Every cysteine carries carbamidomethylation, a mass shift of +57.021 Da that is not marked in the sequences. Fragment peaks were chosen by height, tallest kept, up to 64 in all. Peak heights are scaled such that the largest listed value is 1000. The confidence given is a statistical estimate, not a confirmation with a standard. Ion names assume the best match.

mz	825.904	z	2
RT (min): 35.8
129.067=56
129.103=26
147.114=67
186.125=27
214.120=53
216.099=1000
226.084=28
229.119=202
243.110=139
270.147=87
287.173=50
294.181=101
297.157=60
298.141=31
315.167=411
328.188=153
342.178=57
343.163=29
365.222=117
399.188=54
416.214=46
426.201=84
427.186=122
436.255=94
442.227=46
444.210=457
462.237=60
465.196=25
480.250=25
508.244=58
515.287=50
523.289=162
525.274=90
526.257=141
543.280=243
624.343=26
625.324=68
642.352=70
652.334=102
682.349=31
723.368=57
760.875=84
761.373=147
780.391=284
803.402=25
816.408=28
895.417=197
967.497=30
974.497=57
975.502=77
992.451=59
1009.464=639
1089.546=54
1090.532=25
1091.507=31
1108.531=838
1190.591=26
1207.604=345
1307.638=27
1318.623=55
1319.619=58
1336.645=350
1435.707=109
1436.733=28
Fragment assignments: 147.114 (y1); 294.181 (y2); 365.222 (y3); 436.255 (y4); 523.289 (y5); 652.334 (y6); 723.368 (y7); 780.391 (y8); 895.417 (y9); 1009.464 (y10); 1108.531 (y11); 1207.604 (y12); 1336.645 (y13); 1435.707 (y14); 216.099 (b2); 315.167 (b3); 444.210 (b4); 543.280 (b5); 642.352 (b6); 129.103 (y1-H2O); 1090.532 (y11-H2O); 1091.507 (y11-NH3); 1318.623 (y13-H2O); 1319.619 (y13-NH3); 297.157 (b3-H2O); 298.141 (b3-NH3); 426.201 (b4-H2O); 427.186 (b4-NH3); 525.274 (b5-H2O); 526.257 (b5-NH3); 624.343 (b6-H2O); 625.324 (b6-NH3); 287.173 (a3); 416.214 (a4); 515.287 (a5); 129.067 (int. GA); 186.125 (int. NV-CO); 214.120 (int. NV); 229.119 (int. VE); 328.188 (int. VEV); 343.163 (int. NVE)
Candidates:
1) TNVEVVNDGAESAAFK [secure, 99%]
Modifications: none; Calculated mass: 1649.7897 Da; Explained intensity: 85%; Bond coverage: 14 of 15; Protein match: Villin-like protein (VILL, O15195); Residues: 326-341

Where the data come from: The origin of the sample is Homo sapiens. For these spectra the fragmentation method was HCD.